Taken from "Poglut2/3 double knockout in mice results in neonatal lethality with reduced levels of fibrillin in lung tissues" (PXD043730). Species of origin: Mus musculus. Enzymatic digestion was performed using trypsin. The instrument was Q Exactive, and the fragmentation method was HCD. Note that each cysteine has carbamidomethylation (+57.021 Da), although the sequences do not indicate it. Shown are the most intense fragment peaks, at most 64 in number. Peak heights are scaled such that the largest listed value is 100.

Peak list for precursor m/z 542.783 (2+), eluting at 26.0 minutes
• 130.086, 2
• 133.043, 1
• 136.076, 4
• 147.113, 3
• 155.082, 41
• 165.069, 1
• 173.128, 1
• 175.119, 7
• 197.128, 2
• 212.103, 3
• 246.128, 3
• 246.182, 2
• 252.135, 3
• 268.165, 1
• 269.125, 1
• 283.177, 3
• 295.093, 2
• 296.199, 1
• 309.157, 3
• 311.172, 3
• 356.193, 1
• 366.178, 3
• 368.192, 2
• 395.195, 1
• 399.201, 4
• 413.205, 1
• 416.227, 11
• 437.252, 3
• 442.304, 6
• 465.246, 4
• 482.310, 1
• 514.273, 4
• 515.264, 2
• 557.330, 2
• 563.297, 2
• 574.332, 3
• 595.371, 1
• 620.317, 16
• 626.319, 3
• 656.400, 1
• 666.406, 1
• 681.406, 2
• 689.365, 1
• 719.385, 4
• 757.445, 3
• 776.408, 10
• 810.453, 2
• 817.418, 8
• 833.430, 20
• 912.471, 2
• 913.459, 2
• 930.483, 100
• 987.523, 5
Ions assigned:
930.483 y10
155.082 b2
833.430 y9
620.317 y6
416.227 y4
776.408 y8
175.119 y1
514.273 y11^2
399.201 y4-17
465.246 b6
719.385 y7
252.135 b3
311.172 int PGGV
309.157 b4
437.252 a6
212.103 int PGG
366.178 b5
912.471 y10-18
913.459 y10-17
515.264 int PGGVGF
368.192 int PGGVG
563.297 y5
Peptide call: GPPGGVGFPGSR (confidence 0.99)
Formula: C48H73N15O14
Intensity explained: 78%
Backbone bonds with an ion: 9 of 11
Taxon: Mus musculus
Neutral mass: 1083.551 Da
Residues whose order the peaks leave open: P9-S11
Likely co-fragmented peptide: QSLTVDPVVK (2+), giving y1 147.113, y2 246.182, y4 442.304, y5 557.330, y6 656.400, y7 757.445